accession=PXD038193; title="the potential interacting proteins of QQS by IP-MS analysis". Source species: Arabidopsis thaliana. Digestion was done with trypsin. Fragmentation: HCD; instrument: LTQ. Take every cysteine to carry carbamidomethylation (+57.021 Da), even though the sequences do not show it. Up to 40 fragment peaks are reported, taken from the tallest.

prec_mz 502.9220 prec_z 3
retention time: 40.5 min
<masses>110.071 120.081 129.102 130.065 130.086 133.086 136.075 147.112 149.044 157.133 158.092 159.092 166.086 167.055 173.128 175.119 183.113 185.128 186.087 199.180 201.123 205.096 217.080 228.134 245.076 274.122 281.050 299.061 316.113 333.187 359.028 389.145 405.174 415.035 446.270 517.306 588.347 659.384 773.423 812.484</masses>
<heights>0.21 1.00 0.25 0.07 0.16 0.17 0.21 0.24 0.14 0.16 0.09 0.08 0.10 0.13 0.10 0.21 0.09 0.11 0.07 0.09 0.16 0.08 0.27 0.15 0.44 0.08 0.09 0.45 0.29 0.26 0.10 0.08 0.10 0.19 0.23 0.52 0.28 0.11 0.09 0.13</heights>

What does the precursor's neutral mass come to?
The value is 1505.744 Da, the product of (m/z − 1.00728) and 3.

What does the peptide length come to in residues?
Number of residues: 15.

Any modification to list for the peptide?
No.

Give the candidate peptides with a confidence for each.
DEALFSANAAALASR
Confidence in the match: 0.99

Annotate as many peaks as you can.
120.08	F immonium
157.13	int. AL-CO
158.09	y1-NH3
175.12	y1
185.13	int. AL
186.09	int. AN
217.08	a2
245.08	b2
316.11	b3
333.19	y3
446.27	y4
517.31	y5
588.35	y6
659.38	y7
773.42	y8

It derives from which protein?
5-methyltetrahydropteroyltriglutamate--homocysteine methyltransferase 1 (MS1, O50008), residues 373 to 387; number of other genes with the same peptide: 1.

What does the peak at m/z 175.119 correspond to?
The peak at m/z 175.119 is assigned to y1, which represents the last residue (R), charge 1+.

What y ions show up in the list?
y1, y3, y4, y5, y6, y7 and y8.

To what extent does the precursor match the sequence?
theoretical_mz=502.9231; error=-2.2 ppm.